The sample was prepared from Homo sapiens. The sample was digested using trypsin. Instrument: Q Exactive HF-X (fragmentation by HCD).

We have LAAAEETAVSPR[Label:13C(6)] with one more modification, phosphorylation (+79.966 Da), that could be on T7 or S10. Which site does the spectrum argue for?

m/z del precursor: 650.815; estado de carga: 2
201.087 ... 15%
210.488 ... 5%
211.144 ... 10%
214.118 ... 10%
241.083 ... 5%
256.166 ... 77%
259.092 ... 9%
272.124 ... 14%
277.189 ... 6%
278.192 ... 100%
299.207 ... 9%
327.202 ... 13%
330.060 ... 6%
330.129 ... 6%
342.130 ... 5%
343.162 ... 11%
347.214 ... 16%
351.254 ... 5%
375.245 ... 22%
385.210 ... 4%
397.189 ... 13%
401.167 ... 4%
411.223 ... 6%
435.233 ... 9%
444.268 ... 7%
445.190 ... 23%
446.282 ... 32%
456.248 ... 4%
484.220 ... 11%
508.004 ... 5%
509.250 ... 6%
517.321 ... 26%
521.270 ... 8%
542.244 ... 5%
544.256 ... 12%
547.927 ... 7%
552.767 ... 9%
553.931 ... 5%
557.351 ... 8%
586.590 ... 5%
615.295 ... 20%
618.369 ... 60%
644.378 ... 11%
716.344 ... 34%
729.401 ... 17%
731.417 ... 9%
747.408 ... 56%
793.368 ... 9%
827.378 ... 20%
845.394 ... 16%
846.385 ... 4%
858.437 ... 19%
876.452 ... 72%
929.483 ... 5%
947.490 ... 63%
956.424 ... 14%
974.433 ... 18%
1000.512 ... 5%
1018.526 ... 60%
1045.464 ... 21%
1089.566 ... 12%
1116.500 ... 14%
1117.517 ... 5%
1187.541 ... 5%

The site that agrees with y3 at 445.190, y4 at 544.256 and y5 at 615.295 is S10 and not T7. The site is S10, that is, LAAAEETAVS[Phospho]PR[Label:13C(6)].

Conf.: secure
Explained peaks:
m/z 201.087: internal AE
m/z 214.118: internal AAA
m/z 241.083: internal EE-H2O
m/z 256.166: b3
m/z 259.092: internal EE
m/z 272.124: internal AAE
m/z 278.192: y2
m/z 299.207: a4
m/z 327.202: b4
m/z 330.129: internal AEE
m/z 343.162: internal AAAE
m/z 347.214: y3-H3PO4
m/z 401.167: internal AAEE
m/z 445.190: y3
m/z 446.282: y4-H3PO4
m/z 456.248: b5
m/z 517.321: y5-H3PO4
m/z 544.256: y4
m/z 615.295: y5
m/z 618.369: y6-H3PO4
m/z 716.344: y6
m/z 747.408: y7-H3PO4
m/z 827.378: y7-H2O
m/z 845.394: y7
m/z 876.452: y8-H3PO4
m/z 947.490: y9-H3PO4
m/z 956.424: y8-H2O
m/z 974.433: y8
m/z 1018.526: y10-H3PO4
m/z 1045.464: y9
m/z 1089.566: y11-H3PO4
m/z 1116.500: y10
m/z 1187.541: y11